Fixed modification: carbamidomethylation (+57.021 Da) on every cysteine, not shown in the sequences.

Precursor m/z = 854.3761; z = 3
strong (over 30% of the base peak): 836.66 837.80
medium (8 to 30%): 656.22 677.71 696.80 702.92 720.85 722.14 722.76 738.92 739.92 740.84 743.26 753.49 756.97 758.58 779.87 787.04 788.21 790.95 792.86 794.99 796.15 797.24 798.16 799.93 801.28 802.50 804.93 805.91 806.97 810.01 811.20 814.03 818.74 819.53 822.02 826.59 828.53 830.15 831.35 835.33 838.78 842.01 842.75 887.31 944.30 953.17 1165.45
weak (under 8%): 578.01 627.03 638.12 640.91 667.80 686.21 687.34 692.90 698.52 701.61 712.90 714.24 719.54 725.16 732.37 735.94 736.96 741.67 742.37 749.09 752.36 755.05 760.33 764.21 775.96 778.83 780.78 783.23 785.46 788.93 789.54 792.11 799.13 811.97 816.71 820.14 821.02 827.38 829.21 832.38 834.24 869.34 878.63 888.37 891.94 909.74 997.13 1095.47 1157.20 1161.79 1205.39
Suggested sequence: GEDAEEKEAVVEDDSAGSSPNAAAGR
Assignment confidence: 0.99
Alternative assignments: none
Modified residues: none | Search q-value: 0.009 | Source protein: Uncharacterized protein (A0A220K8J2) | Protein positions: 139-164
Assigned peaks: 656.22 (y(7)); 743.26 (y(8)); 887.31 (y(10)); 702.92 (y(15)++); 1165.45 (b(24)++)

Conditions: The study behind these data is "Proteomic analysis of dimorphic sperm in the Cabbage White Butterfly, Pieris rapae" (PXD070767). Sampled organism(s): Pieris rapae rapae. Conditions of this sample: health: wild-caught adult male. The digestion used trypsin. Peptides were fragmented with CID and the spectra were recorded on Orbitrap Fusion Lumos. Fragment tolerance: 0.5 m/z.